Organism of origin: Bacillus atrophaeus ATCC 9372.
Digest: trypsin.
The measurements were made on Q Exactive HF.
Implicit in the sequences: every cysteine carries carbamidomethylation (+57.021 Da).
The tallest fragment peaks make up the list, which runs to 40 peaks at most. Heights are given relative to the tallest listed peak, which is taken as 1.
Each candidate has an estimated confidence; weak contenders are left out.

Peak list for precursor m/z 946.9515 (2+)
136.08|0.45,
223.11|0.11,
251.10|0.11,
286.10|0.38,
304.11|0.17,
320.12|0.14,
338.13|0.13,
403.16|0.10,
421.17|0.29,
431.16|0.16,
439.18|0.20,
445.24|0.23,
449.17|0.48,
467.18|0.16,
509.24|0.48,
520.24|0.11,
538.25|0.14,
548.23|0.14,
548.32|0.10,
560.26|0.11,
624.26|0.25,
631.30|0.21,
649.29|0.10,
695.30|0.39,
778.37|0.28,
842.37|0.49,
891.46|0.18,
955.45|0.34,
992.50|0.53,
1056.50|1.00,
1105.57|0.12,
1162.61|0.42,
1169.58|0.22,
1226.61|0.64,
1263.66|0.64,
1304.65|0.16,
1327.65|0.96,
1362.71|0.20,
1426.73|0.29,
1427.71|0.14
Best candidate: ESSYVTGITLFADGGM[Oxidation]TK
How sure: confident, 99%
Elemental formula: C82H129N19O30S; Calculated mass: 1891.8873 Da; Share of listed intensity explained: 86%; Backbone bonds with an ion: 11 of 17; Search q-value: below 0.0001; Protein match: Glucose-1-dehydrogenase (BATR1942_20675, A0ABM5M4J9); Position in protein: 235-252; Organism: Bacillus atrophaeus; Precursor neutral mass: 1891.888 Da
Labelled peaks: 509.24 y5 | 624.26 y6 | 695.30 y7 | 842.37 y8 | 955.45 y9 | 1056.50 y10 | 1169.58 y11 | 1226.61 y12 | 1327.65 y13 | 1426.73 y14 | 304.11 b3 | 467.18 b4 | 445.24 y5-64 | 560.26 y6-64 | 778.37 y8-64 | 891.46 y9-64 | 992.50 y10-64 | 520.24 y10-17^2 | 1162.61 y12-64 | 1263.66 y13-64 | 286.10 b3-18 | 449.17 b4-18 | 548.23 b5-18 | 649.29 b6-18 | 439.18 a4 | 223.11 internal-SY-28 | 251.10 internal-SY | 320.12 internal-SSY-18 | 338.13 internal-SSY | 136.08 imm. Y